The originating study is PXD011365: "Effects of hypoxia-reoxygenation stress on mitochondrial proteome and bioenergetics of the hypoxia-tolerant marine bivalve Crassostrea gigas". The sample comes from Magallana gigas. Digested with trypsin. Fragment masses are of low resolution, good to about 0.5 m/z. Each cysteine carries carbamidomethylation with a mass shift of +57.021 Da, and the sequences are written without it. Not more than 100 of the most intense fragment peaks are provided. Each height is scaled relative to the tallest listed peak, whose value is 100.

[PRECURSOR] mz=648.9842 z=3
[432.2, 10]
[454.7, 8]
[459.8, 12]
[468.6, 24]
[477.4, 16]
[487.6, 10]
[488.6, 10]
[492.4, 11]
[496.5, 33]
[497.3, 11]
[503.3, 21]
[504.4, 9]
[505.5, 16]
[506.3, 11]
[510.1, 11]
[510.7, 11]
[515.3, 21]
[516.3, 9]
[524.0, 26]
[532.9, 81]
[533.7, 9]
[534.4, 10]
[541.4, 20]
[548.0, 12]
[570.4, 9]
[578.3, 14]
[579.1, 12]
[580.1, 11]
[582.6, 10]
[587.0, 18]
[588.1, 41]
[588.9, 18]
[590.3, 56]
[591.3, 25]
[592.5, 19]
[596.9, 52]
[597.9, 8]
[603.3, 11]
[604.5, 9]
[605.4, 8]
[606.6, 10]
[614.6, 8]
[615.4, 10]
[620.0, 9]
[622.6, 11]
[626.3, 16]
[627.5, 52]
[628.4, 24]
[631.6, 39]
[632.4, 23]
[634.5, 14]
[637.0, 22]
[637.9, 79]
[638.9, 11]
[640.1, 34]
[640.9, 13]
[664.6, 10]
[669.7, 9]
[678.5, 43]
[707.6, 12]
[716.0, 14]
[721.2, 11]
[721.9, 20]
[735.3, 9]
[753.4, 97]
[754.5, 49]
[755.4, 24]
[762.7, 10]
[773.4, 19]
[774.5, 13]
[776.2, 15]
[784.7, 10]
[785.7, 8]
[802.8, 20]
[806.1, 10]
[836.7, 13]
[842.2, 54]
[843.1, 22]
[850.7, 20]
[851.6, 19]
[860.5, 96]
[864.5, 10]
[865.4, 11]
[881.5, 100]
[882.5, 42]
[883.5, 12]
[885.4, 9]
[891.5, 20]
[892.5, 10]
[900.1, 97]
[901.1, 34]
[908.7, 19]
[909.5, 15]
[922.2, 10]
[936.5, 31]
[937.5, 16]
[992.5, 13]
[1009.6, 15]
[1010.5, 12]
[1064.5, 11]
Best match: KKEEEEYQQYSWAVK
Probability: 99%
Other contenders: none
PTMs: none | Chemical formula: C88H129N21O29 | Theoretical neutral mass: 1943.9265 Da | Bond coverage: 9 of 14 | Taxon: Magallana gigas | Observed mass: 1943.931 Da | Order taken from the database: K1-E4, W12-A13
Fragment annotation: y7 = 881.5, b14^2 = 900.1, y6 = 753.4, b8^2 = 532.9, y5 = 590.3, b9^2 = 596.9, y6+i = 754.5, b10^2 = 678.5, y7+i = 882.5, b7 = 936.5, y5+i = 591.3, y4 = 503.3, b4 = 515.3, b13^2 = 850.7, b11^2 = 721.9, b6 = 773.4, y9^2 = 587.0, y8^2 = 505.5, b7+i = 937.5, y8 = 1009.6, y11^2 = 716.0, y8+i = 1010.5, b8 = 1064.5, b4+i = 516.3, y4+i = 504.4